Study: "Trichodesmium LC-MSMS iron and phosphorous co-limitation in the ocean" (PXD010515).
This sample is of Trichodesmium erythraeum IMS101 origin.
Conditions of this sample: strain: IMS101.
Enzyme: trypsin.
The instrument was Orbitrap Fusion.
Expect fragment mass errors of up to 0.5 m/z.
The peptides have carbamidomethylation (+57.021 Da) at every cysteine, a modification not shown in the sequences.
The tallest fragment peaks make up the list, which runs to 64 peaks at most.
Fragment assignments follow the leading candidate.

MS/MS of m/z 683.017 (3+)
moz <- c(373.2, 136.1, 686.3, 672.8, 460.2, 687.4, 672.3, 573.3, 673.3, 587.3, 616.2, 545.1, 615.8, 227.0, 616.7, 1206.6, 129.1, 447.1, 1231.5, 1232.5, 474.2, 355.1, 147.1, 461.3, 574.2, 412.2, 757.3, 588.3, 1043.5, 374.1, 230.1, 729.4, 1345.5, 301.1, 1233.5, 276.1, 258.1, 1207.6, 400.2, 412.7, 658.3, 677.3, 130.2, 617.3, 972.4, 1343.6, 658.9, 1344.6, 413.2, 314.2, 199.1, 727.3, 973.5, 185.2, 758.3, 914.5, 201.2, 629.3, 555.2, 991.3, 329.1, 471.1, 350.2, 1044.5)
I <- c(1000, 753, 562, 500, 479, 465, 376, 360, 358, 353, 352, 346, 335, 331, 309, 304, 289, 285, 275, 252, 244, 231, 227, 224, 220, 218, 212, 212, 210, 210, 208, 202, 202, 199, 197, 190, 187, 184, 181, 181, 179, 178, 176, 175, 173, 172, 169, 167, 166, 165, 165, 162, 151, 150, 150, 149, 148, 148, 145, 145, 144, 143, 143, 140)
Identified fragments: y1 +K (147.1); y2 +E (276.1); y3 +P (373.2); y4 +S (460.2); y5 +L (573.3); y6 +I (686.3); y7(2+) +L (400.2); y8 +D (914.5); y9 +E (1043.5); y10 +Y (1206.6); y11 +H (1343.6); b3 +QEA (329.1); y1-H2O (129.1); y3-H2O (355.1); y5-H2O (555.2); b4-H2O (474.2); b5-H2O (587.3); b10-NH3 (1231.5); b10-H2O(2+) (615.8); a2 (230.1); a3 (301.1); b2 or y2-H2O (258.1); y11(2+) or b11-H2O(2+) (672.3); precursor-H2O(3+) (677.3); immonium Y (136.1); y3+i (374.1); y9+i (1044.5); y10+i (1207.6); b10-NH3+i (1232.5); y11+i (1344.6)
ID: QEAYLVHYEDLILSPEK, near certain, 99%
Share of listed intensity explained: 54%
Protein match: Sulfotransferase (Tery_1481, Q115Q4)
Residues: 335-351
Neutral mass: 2046.029 Da